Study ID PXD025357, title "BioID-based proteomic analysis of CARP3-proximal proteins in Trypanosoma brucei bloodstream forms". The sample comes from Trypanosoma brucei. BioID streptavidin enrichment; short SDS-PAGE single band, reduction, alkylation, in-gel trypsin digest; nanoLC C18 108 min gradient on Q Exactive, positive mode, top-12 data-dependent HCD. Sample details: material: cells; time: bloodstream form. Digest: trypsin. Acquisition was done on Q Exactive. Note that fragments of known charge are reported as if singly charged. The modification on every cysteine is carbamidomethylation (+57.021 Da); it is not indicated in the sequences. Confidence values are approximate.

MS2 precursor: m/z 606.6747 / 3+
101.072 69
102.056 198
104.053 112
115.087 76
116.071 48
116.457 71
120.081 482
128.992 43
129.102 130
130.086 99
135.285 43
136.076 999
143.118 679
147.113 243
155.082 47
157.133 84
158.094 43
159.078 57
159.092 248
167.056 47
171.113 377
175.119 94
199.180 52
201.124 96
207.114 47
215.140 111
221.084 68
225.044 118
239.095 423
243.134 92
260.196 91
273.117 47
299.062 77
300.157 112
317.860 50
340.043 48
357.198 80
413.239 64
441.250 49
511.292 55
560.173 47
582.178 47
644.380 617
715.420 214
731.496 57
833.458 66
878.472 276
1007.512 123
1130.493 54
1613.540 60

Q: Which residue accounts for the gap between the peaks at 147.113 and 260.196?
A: Gap 113.083: leucine or isoleucine (L/I), residue mass 113.084.

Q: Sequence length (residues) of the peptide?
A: It contains 17 residues.

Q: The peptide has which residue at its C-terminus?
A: Lysine, written K.

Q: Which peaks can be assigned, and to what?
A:
102.06 imm. E
104.05 imm. M
129.10 y1-H2O
130.09 y1-NH3
136.08 imm. Y
143.12 a2
147.11 y1
155.08 internal GP
171.11 b2
215.14 internal LT
243.13 internal EL
260.20 y2
300.16 b3
413.24 b4
441.25 internal PMVL
644.38 y6
715.42 y7
878.47 y8
1007.51 y9

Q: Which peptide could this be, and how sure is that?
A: AVELLTALEYAGPMVLK (99%)

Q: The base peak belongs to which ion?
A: m/z 136.076 = imm. Y; the immonium ion of tyrosine.

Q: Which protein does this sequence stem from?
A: Uncharacterized protein (Tb11.03.0330, Q387G9), residues 484 to 500.

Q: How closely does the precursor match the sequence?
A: Error in ppm: +0.8 (calculated m/z 606.6742).

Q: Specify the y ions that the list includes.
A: y1, y2, y6, y7, y8 and y9.